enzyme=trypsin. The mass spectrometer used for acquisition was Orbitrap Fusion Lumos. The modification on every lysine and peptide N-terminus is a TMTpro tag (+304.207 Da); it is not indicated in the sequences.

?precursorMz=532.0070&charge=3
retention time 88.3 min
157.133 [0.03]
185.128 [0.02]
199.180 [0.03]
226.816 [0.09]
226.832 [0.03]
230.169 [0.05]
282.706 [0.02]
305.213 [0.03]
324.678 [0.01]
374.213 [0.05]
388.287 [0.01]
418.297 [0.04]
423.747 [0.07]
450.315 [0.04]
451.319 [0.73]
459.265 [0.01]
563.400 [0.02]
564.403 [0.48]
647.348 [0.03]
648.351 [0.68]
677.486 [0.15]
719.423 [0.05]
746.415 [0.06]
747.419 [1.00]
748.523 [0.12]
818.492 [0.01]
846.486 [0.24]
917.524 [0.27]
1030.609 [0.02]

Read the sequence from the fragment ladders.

The precursor sits at m/z 532.0070 with charge 3+, so the neutral mass is 1592.999 Da.

In the y series, reading runs from the C-terminus and begins at water plus a proton (19.018):
y1 451.319: +432.301 = K(+304.21)
y2 564.403: +113.084 = L/I
y3 677.486: +113.083 = L/I
y4 748.523: +71.037 = A
MH+ - last y ion: 845.48 = residues not identified by this step

Beginning at a proton (1.007), read the b ions from the N-terminus:
b1 418.297: +417.290 = L/I with the terminal +304.21
b3 648.351: +230.054 = tentatively D + D
b4 747.419: +99.068 = V
b5 846.486: +99.067 = V
b6 917.524: +71.038 = A
b7 1030.609: +113.085 = L/I
Gap from the last b ion to MH+ - H2O: 545.39 = possibly K(+304.21) + L/I (order not shown)

So far the sequence reads L[230.054]VVALLK, with masses in place of the unread parts. L stands for leucine or isoleucine, which have the same mass.

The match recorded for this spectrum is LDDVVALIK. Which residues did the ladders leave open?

The gap of 230.054 is DD, calculated 230.054.
The whole peptide comes to 1593.000 Da, against 1592.999 measured.

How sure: 0.99
Ion assignments: 451.319 = y1; 564.403 = y2; 282.706 = y2++; 677.486 = y3; 748.523 = y4; 418.297 = b1; 648.351 = b3; 747.419 = b4; 846.486 = b5; 917.524 = b6; 1030.609 = b7; 719.423 = a4; 818.492 = a5; 157.133 = int AL-CO; 185.128 = int AL; 305.213 = whole tag